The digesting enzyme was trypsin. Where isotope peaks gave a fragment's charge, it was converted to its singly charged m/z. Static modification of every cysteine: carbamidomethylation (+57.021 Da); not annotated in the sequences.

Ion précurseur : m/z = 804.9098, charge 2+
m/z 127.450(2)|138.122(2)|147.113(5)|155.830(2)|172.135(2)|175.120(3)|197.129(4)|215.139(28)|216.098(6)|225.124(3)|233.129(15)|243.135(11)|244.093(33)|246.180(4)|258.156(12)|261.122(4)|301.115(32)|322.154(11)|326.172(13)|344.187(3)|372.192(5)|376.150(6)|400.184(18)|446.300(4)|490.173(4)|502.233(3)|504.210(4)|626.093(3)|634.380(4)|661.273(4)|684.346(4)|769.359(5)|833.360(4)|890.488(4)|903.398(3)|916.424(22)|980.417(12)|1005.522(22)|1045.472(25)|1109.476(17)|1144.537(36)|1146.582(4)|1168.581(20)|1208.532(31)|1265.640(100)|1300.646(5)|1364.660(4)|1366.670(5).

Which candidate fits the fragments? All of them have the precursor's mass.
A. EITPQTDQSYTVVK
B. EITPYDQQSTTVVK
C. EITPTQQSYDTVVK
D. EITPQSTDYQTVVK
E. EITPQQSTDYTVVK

B fits best.

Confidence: almost certain, 99%
Identified fragments: {"y1": 147.113, "a2": 215.139, "b2-H2O": 225.124, "b2": 243.135, "y2": 246.180, "b3-H2O": 326.172, "b3": 344.187, "PYD internal": 376.150, "y4": 446.300, "PYDQ internal": 504.210, "y6": 634.380, "y8": 890.488, "y9": 1005.522, "y10": 1168.581, "y11": 1265.640, "y12": 1366.670}